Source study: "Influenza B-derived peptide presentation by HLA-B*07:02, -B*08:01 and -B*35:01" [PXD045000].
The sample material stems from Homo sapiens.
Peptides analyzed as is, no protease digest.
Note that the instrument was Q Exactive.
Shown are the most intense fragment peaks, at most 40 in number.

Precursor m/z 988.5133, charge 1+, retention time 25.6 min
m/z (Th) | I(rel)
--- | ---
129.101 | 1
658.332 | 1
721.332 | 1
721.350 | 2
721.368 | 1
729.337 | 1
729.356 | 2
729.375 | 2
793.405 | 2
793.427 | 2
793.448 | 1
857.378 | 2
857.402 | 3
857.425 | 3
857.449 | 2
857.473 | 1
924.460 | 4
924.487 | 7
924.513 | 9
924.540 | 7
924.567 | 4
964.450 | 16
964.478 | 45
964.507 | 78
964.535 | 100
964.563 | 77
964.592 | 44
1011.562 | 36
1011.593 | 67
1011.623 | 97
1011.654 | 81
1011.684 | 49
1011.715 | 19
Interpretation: APVKDM[Oxidation]AQL
Chance of being right: 0.90
Lower-ranked matches: -
Molecular formula: C42H73N11O14S
Calculated mass: 987.5059 Da
Precursor error: +0.1 ppm
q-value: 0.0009
Taxon: Homo sapiens
Order taken from the database: A1-V3, K4-M6
Identified fragments:
| m/z | ion |
|---|---|
| 721.350 | y6 |
| 658.332 | b6 |
| 729.356 | b7 |
| 857.425 | b8 |
| 924.513 | precursor-CH4SO |